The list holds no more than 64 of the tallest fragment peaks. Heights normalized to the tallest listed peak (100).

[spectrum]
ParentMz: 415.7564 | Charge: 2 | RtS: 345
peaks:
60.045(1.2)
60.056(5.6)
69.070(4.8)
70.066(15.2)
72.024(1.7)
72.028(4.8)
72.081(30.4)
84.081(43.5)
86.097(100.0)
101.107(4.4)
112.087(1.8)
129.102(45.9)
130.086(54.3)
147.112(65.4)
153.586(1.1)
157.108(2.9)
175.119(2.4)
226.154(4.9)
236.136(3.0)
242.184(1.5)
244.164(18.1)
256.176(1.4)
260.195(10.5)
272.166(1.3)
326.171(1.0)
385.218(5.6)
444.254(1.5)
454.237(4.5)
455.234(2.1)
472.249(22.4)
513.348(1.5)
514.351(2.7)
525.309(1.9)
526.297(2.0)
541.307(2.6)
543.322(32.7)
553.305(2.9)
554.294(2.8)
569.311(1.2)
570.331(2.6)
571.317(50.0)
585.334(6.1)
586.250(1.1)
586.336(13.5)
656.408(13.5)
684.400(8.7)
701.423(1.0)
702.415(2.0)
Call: RVESVIK (almost certain)
Mods: none
Chemical formula: C36H67N11O11
Calculated mass: 829.5022 Da
Precursor mass error: -4.7 ppm
Intensity explained: 82%
Bonds covered: 5 of 6
Source protein: 2-oxoacid:ferredoxin oxidoreductase, beta subunit (forB, A0A0K2G8D4)
Position in protein: 213-219
Labelled peaks: 86.097 L/I immonium | 147.112 y(1) | 130.086 y(1)-NH3 | 571.317 b(5) | 129.102 y(1)-H2O | 84.081 K-NH3 immonium | 543.322 a(5) | 72.081 V immonium | 472.249 b(4) | 656.408 a(6) | 260.195 y(2) | 684.400 b(6) | 385.218 b(3) | 454.237 b(4)-H2O | 101.107 K immonium | 553.305 b(5)-H2O | 554.294 b(5)-NH3 | 112.087 R-NH3 immonium | 444.254 a(4) | 242.184 y(2)-H2O | 256.176 b(2) | 60.045 S immonium

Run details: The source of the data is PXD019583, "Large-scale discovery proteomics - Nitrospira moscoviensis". The sample under study is from Nitrospira moscoviensis. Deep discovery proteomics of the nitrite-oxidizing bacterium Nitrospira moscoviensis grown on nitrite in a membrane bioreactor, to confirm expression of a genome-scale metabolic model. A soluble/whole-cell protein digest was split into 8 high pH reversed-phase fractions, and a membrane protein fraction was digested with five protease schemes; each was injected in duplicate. Experimental condition: run type: fraction series; strain: M-1; genome: NZ_CP011801.1; material: cells; medium: NOB mineral salts medium with nitrite; setting: membrane bioreactor, steady state; extract: soluble protein fraction, high pH reversed-phase fractionated; fraction: high pH fraction 2. For digestion, trypsin was used. The mass spectrometer used for acquisition was Q Exactive.